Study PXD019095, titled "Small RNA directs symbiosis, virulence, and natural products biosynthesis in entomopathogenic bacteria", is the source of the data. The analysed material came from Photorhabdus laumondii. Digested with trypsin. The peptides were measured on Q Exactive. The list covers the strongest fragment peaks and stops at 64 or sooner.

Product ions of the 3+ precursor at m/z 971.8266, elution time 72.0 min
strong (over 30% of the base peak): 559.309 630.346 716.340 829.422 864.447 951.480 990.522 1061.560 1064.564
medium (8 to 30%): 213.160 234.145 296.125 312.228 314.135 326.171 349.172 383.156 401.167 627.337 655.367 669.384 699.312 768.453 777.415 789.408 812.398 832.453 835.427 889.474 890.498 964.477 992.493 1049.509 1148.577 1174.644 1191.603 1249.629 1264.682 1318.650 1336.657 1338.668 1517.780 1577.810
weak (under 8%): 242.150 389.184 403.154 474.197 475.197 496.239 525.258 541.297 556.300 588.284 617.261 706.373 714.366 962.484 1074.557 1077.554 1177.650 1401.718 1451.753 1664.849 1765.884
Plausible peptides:
* AAVM(ox)GGNVIYGVTSPSESLLSSFAPLDSK, firm, 99%
Modified residues: oxidation on M4
Mass error: +3.5 ppm
Intensity explained: 65%
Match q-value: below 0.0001
From protein: DUF4156 domain-containing protein (GPY51_18430, A0A6L9JPJ8)
Position in protein: 77-105
Taxon: Photorhabdus laumondii
Observed mass: 2912.458 Da
Fragment annotation:
mz,ion
559.309,y5
951.480,y9
1064.564,y10
630.346,y6
829.422,b9
864.447,y8
716.340,b8
1577.810,y15
992.493,b10
1148.577,b12
777.415,y7
213.160,VI internal
1049.509,b11
234.145,y2
349.172,y3
326.171,PLD internal
401.167,SPSE internal
699.312,b8-NH3
1264.682,y12
812.398,b9-NH3
1249.629,b13
1336.657,b14
314.135,PSE internal
296.125,PSE-H2O internal
789.408,y15++
627.337,PSESLL internal
1318.650,b14-H2O
1177.650,y11
541.297,y5-H2O
389.184,b4
1664.849,y16
242.150,b3
1765.884,y17